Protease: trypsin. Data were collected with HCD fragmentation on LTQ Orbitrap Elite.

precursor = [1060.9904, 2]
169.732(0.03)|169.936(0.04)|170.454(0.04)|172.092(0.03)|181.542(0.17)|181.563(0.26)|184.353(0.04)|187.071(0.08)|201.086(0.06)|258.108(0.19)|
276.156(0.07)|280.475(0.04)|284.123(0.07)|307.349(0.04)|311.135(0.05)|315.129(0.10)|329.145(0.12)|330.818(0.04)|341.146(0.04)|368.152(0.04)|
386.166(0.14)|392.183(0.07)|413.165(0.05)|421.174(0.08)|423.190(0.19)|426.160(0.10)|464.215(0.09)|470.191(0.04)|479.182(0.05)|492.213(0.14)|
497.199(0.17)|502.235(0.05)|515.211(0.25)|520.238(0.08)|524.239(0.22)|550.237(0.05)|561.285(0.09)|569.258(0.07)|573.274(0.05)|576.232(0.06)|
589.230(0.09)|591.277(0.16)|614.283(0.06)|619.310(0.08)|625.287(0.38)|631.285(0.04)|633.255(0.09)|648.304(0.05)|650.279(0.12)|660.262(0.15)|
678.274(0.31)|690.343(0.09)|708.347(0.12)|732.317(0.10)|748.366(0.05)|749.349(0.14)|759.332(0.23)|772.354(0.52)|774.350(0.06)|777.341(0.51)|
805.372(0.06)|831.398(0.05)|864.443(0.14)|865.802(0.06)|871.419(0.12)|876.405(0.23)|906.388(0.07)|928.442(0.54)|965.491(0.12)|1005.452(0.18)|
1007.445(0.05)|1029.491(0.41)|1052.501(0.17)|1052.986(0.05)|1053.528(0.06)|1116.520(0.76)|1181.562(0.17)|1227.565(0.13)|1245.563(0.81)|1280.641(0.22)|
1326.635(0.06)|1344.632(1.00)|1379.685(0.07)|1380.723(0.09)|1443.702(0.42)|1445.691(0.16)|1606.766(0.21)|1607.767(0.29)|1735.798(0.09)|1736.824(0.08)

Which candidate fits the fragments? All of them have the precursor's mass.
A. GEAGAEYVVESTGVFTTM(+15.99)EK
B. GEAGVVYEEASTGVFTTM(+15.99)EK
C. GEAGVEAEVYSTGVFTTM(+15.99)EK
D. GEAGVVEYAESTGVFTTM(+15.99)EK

A; GEAGAEYVVESTGVFTTM(+15.99)EK.

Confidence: almost certain, 99%
Matched peaks: y12 at 1344.63 | y11 at 1245.56 | y10 at 1116.52 | y8 at 928.44 | y6 at 772.35 | b8 at 777.34 | y13 at 1443.70 | y9 at 1029.49 | y5 at 625.29 | b7 at 678.27 | y14 isotope at 1607.77 | b6 at 515.21 | b9 at 876.41 | b8-H2O at 759.33 | y4 at 524.24 | y12-CH4SO at 1280.64 | y14 at 1606.77 | y3 at 423.19 | b3 at 258.11 | b10 at 1005.45 | y11-CH4SO at 1181.56 | b6-H2O at 497.20 | b7-H2O at 660.26 | y8-CH4SO at 864.44 | a8 at 749.35 | b5 at 386.17 | y11-H2O at 1227.57 | y7 at 871.42 | y9-CH4SO at 965.49 | internal-EAGA at 329.15 | a7 at 650.28 | b4 at 315.13 | y15 at 1735.80 | y5-CH4SO at 561.29 | b2 at 187.07 | internal-GAEY at 421.17 | y2 at 276.16 | internal-EYV at 392.18 | internal-EA at 201.09 | y11-H2O++ at 614.28 | internal-TTM(+15.99)E at 479.18 | b5-H2O at 368.15